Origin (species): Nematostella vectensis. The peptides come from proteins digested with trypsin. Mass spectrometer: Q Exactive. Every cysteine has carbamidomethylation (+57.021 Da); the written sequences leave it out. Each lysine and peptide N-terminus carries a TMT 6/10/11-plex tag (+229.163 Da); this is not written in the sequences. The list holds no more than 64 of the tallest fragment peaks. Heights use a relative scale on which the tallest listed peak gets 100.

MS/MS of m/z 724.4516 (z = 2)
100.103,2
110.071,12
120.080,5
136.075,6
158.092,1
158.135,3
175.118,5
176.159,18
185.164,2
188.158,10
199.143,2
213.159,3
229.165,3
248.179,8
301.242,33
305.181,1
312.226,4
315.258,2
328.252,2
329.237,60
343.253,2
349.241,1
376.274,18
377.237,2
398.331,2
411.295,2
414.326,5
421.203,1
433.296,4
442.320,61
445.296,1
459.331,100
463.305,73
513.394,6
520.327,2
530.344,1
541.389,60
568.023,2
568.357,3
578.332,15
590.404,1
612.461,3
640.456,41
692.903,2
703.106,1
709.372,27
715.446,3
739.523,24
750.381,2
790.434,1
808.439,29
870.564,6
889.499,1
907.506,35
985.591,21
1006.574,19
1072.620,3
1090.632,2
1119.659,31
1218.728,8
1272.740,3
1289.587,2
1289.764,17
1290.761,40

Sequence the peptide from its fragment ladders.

The precursor m/z of 724.4516 at charge 2+ translates to a neutral mass of 1446.889 Da.

The y series goes from the C-terminus, and its starting value is water plus a proton (19.018):
y1 376.274: +357.256 = K(+229.16)
y2 463.305: +87.031 = S
y3 578.332: +115.027 = D
y4 709.372: +131.040 = M
y5 808.439: +99.067 = V
y6 907.506: +99.067 = V
y7 1006.574: +99.068 = V
y8 1119.659: +113.085 = L/I
Between the last y ion and the whole peptide (MH+): 328.24 = V with the terminal +229.16

b series | from N-terminus | start H+ (1.007):
b1 329.237: +328.230 = V with the terminal +229.16
b2 442.320: +113.083 = L/I
b3 541.389: +99.069 = V
b4 640.456: +99.067 = V
b5 739.523: +99.067 = V
b6 870.564: +131.041 = M
b7 985.591: +115.027 = D
b8 1072.620: +87.029 = S
Last b ion to MH+ minus water: 357.27 = K(+229.16)

Sequence matched: VLVVVMDSK (theoretical mass 1446.889 Da). These steps cannot tell L from I.

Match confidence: very strong, 99%
Ions assigned: [(463.305, "y2"), (442.320, "b2"), (541.389, "b3"), (329.237, "b1"), (640.456, "b4"), (907.506, "y6"), (301.242, "a1"), (1119.659, "y8"), (808.439, "y5"), (709.372, "y4"), (739.523, "b5"), (985.591, "b7"), (1006.574, "y7"), (376.274, "y1"), (578.332, "y3"), (870.564, "b6"), (513.394, "a3"), (414.326, "a2"), (312.226, "internal-LVV"), (715.446, "precursor-H2O^2"), (1072.620, "b8"), (612.461, "a4"), (213.159, "internal-LV"), (199.143, "internal-VV"), (411.295, "internal-LVVV"), (185.164, "internal-LV-CO"), (889.499, "y6-H2O"), (790.434, "y5-H2O"), (445.296, "y2-H2O")]